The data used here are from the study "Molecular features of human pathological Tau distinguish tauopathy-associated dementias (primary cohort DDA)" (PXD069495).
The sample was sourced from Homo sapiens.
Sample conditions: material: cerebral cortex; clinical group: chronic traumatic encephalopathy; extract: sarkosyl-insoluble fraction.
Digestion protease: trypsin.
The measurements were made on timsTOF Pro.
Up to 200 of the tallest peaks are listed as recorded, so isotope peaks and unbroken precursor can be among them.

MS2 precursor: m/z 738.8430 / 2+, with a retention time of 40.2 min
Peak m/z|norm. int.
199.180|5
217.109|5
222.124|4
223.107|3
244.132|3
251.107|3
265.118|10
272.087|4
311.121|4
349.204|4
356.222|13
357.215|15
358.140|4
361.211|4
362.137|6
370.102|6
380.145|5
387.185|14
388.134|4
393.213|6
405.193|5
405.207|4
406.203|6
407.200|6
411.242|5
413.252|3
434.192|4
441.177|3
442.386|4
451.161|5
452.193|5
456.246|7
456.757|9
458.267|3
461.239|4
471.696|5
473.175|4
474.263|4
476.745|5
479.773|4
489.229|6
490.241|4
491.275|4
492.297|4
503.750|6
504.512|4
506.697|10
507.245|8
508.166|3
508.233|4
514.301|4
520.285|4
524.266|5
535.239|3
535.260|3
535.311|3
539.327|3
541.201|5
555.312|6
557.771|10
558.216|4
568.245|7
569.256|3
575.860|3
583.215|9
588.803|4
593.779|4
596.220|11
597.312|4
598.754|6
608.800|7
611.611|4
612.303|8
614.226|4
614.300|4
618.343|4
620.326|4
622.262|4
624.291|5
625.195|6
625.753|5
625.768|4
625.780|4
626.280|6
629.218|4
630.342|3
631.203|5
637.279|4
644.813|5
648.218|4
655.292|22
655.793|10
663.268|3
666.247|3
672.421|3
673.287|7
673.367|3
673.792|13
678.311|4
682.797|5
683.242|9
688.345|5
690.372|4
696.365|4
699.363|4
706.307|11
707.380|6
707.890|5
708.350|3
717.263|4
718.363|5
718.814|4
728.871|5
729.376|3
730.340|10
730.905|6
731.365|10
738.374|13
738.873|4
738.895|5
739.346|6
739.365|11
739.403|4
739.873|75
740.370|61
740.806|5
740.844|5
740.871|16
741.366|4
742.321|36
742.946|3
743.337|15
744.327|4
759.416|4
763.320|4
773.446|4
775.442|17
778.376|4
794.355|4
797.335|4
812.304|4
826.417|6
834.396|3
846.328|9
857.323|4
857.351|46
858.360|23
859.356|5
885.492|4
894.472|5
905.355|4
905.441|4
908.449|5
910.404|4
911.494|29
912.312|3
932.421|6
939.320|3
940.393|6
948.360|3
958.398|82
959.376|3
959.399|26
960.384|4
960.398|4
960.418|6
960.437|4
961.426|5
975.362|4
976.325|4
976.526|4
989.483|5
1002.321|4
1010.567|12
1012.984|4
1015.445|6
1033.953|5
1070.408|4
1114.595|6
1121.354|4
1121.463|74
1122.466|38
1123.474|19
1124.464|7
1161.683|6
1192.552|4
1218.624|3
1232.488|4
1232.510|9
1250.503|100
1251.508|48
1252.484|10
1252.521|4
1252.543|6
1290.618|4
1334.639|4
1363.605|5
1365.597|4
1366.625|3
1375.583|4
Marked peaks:
a2 199.180
internal-YT 265.118
b3 356.222
internal-YTD 380.145
y3-H2O 387.185
y3 405.193
internal-LEYT 507.245
b5 620.326
y10²⁺ 625.753
y5-H2O 637.279
y5 655.292
y11-H2O²⁺ 673.287
y11-NH3²⁺ 673.792
y6 742.321
y7 857.351
y7 M+1 858.360
y7 M+2 859.356
y8-H2O 940.393
y8 958.398
y8 M+1 959.399
y8 M+2 960.398
y9 1121.463
y9 M+1 1122.466
y9 M+2 1123.474
y10-H2O 1232.510
y10 1250.503
y10 M+1 1251.508
y10 M+2 1252.521
y11 1363.605
Candidate sequences:
  LLEYTDSSYEEK (0.99)
Modifications: none; Matched intensity: 38%; Bond coverage: 8 of 11; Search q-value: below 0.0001; Termini: one end was not made by the enzyme; Order not fixed by the main ion series: S8-Y9, E10-K12